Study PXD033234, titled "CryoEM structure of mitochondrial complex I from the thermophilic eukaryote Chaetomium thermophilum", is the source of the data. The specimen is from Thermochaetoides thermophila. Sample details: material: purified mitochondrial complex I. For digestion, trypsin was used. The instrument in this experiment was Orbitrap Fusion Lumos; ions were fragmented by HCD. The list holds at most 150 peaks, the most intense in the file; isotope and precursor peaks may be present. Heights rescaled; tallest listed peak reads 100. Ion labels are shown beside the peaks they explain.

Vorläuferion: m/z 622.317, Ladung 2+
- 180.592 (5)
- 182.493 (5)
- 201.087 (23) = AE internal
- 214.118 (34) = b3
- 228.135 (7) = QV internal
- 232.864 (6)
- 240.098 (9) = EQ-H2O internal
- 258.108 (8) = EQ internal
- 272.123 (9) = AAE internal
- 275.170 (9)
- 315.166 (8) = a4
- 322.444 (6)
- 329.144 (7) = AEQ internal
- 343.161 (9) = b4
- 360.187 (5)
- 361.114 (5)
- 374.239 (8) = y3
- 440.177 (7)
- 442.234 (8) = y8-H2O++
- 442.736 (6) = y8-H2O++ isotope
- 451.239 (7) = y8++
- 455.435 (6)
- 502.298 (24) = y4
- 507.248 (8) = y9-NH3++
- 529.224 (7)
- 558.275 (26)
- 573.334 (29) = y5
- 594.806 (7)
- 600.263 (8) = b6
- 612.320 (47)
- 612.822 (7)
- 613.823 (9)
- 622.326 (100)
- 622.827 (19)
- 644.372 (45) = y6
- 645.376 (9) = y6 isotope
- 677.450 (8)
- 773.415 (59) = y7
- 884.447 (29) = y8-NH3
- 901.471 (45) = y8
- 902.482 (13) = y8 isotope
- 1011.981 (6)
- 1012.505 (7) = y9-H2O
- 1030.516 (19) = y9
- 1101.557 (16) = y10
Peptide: AAAEQEAAQQVK
Reliability: 99%
Runners-up: n/a
Mods: none; Molecular formula: C51H86N16O20; Calculated monoisotopic mass: 1242.6204 Da; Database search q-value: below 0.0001; Residues the ladder does not order: Q10-K12